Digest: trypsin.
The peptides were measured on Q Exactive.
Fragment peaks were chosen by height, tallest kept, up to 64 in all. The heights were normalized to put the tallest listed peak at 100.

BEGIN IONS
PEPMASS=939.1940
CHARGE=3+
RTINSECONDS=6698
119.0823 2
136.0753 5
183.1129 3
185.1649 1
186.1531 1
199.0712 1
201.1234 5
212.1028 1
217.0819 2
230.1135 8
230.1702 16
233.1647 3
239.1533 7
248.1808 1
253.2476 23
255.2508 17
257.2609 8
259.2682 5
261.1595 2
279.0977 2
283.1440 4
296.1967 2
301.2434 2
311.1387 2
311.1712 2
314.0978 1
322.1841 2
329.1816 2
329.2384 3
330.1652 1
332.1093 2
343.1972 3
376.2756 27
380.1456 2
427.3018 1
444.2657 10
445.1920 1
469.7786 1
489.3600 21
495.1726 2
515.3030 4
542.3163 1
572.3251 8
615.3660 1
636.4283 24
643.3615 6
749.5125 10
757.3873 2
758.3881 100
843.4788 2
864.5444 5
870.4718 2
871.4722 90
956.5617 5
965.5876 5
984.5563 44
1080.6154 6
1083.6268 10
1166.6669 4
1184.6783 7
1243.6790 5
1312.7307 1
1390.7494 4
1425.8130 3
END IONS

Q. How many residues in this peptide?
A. Its length is 21 residues.

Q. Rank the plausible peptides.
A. {"[TMT6plex]-VDAGADLIVTQLFYDTDIFLK[TMT6plex]": "99%"}

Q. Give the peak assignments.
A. {"imm(Y)": 136.08, "int VT-18": 183.11, "int DT-18": 199.07, "int VT": 201.12, "int TQ-18": 212.10, "int DT": 217.08, "int TQ": 230.11, "whole tag": 230.17, "int LF-28": 233.16, "int LF": 261.16, "int YD": 279.10, "int FY-28": 283.14, "a1": 301.24, "int FY": 311.14, "int VTQ-18": 311.17, "int DTD-18": 314.10, "int VTQ": 329.18, "b1": 329.24, "int TDI": 330.17, "int DTD": 332.11, "int TQL": 343.20, "y1": 376.28, "int YDT": 380.15, "b2": 444.27, "int DTDI": 445.19, "y2": 489.36, "int YDTD": 495.17, "b3": 515.30, "b4": 572.33, "a5": 615.37, "y3": 636.43, "b5": 643.36, "y4": 749.51, "b6": 758.39, "a7": 843.48, "y5": 864.54, "b7": 871.47, "a8": 956.56, "y6": 965.59, "b8": 984.56, "y7": 1080.62, "b9": 1083.63, "b10-18": 1166.67, "b10": 1184.68, "y8": 1243.68, "b11": 1312.73, "y9": 1390.75, "b12": 1425.81}

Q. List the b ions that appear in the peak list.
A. b1, b2, b3, b4, b5, b6, b7, b8, b9, b10, b11 and b12.

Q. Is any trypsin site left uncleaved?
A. None.

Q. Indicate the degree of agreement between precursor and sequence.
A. The calculated value is m/z 939.1893, and the resulting error is +5.0 ppm.

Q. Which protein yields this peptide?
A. Methylenetetrahydrofolate reductase (KIW84_063214, A0A9D5A4J3, Pisum sativum), residues 184 to 204.